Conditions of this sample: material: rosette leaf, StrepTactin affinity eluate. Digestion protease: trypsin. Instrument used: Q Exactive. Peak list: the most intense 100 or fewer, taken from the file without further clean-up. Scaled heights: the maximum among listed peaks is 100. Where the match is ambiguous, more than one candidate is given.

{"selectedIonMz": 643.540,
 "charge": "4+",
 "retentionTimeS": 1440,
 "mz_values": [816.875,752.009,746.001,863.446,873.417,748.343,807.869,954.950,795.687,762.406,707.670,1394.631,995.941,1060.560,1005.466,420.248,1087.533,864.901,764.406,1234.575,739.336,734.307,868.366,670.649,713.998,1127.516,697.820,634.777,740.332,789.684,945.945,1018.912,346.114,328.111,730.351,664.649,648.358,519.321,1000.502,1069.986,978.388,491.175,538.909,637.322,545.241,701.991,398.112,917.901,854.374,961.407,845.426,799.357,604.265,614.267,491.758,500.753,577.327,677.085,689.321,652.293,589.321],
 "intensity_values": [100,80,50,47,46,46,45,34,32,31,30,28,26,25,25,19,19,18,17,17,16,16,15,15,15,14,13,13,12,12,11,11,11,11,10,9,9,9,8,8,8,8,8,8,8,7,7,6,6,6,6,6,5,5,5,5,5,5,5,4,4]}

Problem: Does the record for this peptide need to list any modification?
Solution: Yes, the peptide bears carbamidomethylation on C10.

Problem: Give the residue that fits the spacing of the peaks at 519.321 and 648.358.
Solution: The peaks are 129.037 apart, matching glutamate (E) with residue mass 129.043.

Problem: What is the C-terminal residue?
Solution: K, that is, lysine.

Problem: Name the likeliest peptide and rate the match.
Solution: WMDETYLHTC[Carbamidomethyl]FSHTNEVSSVK
Confidence: 0.99

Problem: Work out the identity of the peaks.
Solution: y4 420.248, y9-H2O^2 491.758, y9^2 500.753, y5 519.321, y6 648.358, y17^3 670.649, y12-NH3^2 689.321, y12^2 697.820, y13-H2O^2 739.336, y13^2 748.343, y19^3 752.009, y7 762.406, y20^3 795.687, y14-H2O^2 807.869, y14^2 816.875, y8-H2O 845.426, y8 863.446, y15-NH3^2 864.901, y15^2 873.417, y16-H2O^2 945.945, y16^2 954.950, y9 1000.502, y17^2 1005.466, y18^2 1069.986, y10 1087.533, y19^2 1127.516, y12 1394.631